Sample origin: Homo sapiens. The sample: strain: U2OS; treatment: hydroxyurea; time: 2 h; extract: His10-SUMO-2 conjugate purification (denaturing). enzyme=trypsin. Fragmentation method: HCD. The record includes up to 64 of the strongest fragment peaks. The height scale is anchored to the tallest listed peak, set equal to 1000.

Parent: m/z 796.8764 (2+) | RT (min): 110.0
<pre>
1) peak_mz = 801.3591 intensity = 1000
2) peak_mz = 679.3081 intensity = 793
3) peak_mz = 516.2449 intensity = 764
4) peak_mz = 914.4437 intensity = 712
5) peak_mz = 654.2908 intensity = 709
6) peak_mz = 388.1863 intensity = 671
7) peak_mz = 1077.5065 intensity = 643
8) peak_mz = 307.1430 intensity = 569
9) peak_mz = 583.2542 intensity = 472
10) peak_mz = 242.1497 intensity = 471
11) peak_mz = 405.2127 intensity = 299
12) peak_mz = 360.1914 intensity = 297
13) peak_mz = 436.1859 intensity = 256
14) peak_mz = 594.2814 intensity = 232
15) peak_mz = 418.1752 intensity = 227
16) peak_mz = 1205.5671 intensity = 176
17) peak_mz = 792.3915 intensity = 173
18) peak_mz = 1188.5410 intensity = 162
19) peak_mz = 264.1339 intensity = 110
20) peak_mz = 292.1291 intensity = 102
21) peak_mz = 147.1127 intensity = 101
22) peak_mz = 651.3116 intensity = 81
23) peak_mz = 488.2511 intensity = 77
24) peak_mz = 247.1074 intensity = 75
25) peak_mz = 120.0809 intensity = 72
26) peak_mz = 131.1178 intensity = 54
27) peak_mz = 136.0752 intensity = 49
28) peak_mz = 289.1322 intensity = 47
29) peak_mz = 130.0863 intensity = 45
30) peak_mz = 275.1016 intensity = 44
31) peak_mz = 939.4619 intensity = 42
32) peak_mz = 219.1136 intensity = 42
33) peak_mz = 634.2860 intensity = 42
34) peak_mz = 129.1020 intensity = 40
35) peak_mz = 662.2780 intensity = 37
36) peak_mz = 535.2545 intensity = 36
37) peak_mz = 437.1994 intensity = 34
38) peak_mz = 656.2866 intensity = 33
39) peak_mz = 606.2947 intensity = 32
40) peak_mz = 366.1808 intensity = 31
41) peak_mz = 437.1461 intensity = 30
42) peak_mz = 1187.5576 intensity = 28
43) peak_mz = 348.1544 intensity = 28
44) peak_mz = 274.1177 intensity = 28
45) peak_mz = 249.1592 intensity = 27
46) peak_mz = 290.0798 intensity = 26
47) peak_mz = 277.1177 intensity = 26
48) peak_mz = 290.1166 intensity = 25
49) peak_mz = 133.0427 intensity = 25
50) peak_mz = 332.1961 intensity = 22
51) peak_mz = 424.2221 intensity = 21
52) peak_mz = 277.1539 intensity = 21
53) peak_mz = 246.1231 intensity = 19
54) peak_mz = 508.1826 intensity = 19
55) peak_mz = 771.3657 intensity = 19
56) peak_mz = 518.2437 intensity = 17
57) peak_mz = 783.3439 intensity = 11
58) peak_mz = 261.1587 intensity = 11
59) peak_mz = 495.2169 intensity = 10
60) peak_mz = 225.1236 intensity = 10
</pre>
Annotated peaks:
147.1127,y1 +K
307.1430,y2 +C(cam)
436.1859,y3 +E
583.2542,y4 +F
654.2908,y5 +A
801.3591,y6 +F
914.4437,y7 +L
1077.5065,y8 +Y
1205.5671,y9 +Q
275.1016,b2 +(pyro)-QY
388.1863,b3 +I
516.2449,b4 +Q
679.3081,b5 +Y
792.3915,b6 +L
939.4619,b7 +F
129.1020,y1-18
130.0863,y1-17
289.1322,y2-18
290.1166,y2-17
418.1752,y3-18
783.3439,y6-18
1187.5576,y9-18
1188.5410,y9-17
594.2814,y9-18(2+)
651.3116,y10-17(2+)
662.2780,b5-17
247.1074,a2
360.1914,a3
488.2511,a4
219.1136,internal-FA
242.1497,internal-IQ
249.1592,internal-YI-28
261.1587,internal-LF
264.1339,internal-QY-28
277.1177,internal-FE
277.1539,internal-YI
290.0798,internal-EC(cam)
292.1291,internal-QY
332.1961,internal-LFA
348.1544,internal-AFE
366.1808,internal-FAF
405.2127,internal-YIQ
424.2221,internal-YLF
437.1461,internal-FEC(cam)
508.1826,internal-AFEC(cam)
120.0809,immonium F
133.0427,immonium C(cam)
136.0752,immonium Y
Ranking:
1. (pyro)-QYIQYLFAFEC(cam)K (very strong)
Formula: C77H105N15O20S; Error: +0.1 ppm; Intensity explained: 97%; Backbone bonds with an ion: 10 of 11; Source protein: AT-rich interactive domain-containing protein 1B (ARID1B, Q8NFD5); Residues: 1214-1225; Taxon: Homo sapiens; Stretches of unproven order: Q1-Y2